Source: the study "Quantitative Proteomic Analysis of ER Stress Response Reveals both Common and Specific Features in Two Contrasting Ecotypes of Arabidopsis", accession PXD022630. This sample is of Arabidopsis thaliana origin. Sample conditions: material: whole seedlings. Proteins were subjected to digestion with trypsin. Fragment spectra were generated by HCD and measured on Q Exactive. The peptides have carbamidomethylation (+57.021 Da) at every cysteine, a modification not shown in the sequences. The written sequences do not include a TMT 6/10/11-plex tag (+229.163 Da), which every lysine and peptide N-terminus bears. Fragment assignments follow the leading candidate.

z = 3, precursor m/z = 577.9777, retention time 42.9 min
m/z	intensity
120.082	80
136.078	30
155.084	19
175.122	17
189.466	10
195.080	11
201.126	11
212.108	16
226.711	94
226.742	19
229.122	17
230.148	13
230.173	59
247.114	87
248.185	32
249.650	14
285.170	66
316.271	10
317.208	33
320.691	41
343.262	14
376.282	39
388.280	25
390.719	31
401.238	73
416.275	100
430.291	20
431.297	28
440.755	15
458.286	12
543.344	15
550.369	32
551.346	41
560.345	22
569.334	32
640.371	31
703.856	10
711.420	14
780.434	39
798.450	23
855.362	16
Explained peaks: 120.08 (imm. F), 212.11 (internal GGP), 230.17 (whole tag), 247.11 (y_2), 401.24 (b_2), 569.33 (b_4), 640.37 (b_5), 711.42 (b_6), 780.43 (b_7-H2O), 798.45 (b_7)
Top candidate: GNPAAASVVEFVGGPM (prob. 90%)
Modified residues: only the fixed ones; Chemical formula: C74[13C]4H123N18[15N]O23S; Theoretical neutral mass: 1730.8864 Da; Bond coverage: 6 of 15; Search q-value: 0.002; Precursor neutral mass: 1730.911 Da; Order taken from the database: G1-N2, P3-A4, V8-G14, P15-M16